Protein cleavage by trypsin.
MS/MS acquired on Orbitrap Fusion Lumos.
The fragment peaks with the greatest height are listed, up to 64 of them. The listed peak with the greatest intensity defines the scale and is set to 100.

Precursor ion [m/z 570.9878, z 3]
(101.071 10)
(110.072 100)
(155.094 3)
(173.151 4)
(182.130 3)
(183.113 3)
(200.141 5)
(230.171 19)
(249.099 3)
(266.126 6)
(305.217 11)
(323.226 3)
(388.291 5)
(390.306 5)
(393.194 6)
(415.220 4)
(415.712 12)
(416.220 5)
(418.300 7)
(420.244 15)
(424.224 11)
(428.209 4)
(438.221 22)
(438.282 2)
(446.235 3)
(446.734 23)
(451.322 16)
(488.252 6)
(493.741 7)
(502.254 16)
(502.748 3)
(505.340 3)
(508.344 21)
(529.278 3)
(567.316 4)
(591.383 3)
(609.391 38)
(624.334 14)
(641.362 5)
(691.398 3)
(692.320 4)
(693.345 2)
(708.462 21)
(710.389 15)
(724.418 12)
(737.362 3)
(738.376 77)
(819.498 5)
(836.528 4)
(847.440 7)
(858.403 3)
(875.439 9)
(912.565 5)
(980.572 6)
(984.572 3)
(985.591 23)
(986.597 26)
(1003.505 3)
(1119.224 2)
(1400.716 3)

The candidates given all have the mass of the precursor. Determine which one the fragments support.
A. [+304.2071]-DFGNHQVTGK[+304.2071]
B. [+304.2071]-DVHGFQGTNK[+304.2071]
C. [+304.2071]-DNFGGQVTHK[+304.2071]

[+304.2071]-DFGNHQVTGK[+304.2071], labeled A. Tally of matched b and y ions: 13 for A, 2 for B and 3 for C.

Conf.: very strong
Identified fragments:
y1: 451.322
y2: 508.344
y3: 609.391
y4: 708.462
y5: 836.528
b1: 420.244
b2: 567.316
b3: 624.334
b4: 738.376
b5: 875.439
b5(2+): 438.221
b6: 1003.505
b6(2+): 502.254
y3-H2O: 591.383
y5-NH3: 819.498
b5-NH3: 858.403
b6-NH3(2+): 493.741
a4: 710.389
a5: 847.440
HQ internal: 266.126
imm(Q): 101.071
imm(H): 110.072
cleaved tag: 305.217